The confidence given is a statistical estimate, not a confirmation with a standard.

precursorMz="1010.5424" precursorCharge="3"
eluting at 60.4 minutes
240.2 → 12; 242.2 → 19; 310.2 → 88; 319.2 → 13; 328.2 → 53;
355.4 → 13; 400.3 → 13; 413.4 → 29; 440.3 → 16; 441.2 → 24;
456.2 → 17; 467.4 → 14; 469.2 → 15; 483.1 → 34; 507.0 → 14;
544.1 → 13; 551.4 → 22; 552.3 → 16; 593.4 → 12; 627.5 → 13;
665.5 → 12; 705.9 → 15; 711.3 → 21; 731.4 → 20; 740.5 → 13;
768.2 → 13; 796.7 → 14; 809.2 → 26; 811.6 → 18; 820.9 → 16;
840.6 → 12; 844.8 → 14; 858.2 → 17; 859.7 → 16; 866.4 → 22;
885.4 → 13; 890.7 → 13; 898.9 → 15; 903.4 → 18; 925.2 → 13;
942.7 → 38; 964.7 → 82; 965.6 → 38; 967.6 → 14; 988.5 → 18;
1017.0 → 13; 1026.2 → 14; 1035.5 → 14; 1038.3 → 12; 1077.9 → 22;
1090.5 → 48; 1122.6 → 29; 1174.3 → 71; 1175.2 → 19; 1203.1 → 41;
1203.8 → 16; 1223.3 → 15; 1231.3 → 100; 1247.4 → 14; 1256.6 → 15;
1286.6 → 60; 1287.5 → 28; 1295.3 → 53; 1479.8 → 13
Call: LTLIQGGPAGATTGVAAAATGQSAPAGGTVHAVR - 90%
Molecular formula: C129H217N41O43; Calculated monoisotopic mass: 3028.6054 Da; Explained intensity: 51%; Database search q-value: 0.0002; Source protein: Vitamin B12-dependent ribonucleotide reductase (Mchl_1231, B7KQ83); Protein positions: 1135-1168; Taxon: Methylorubrum extorquens; Residues whose order the peaks leave open: L1-L3, P8-A9, G10-A11, G14-G21, P25-R34
Labelled peaks: y29^2 1231.3; b3-18 310.2; y10 964.7; y27^2 1174.3; y30^2 1295.3; b3 328.2; y25^2 1090.5; y28^2 1203.1; y10 13C 965.6; y10^2 483.1; y12 1122.6; b4 441.2; b5-18 551.4; y18^2 or b19^2 811.6; y23^2 1026.2; y11 1035.5; b17^2 or y16^2 740.5; b21^2 890.7; y16 or b17 1479.8; y21^2 925.2; b7-18 or y6-17 665.5

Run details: The sample comes from Methylorubrum extorquens PA1. The sample: strain: PA1; material: bacterial cells. Protease: trypsin. Recorded with HCD fragmentation (instrument: Orbitrap Fusion). Fragments were measured at unit resolution, so match them within 0.5 m/z.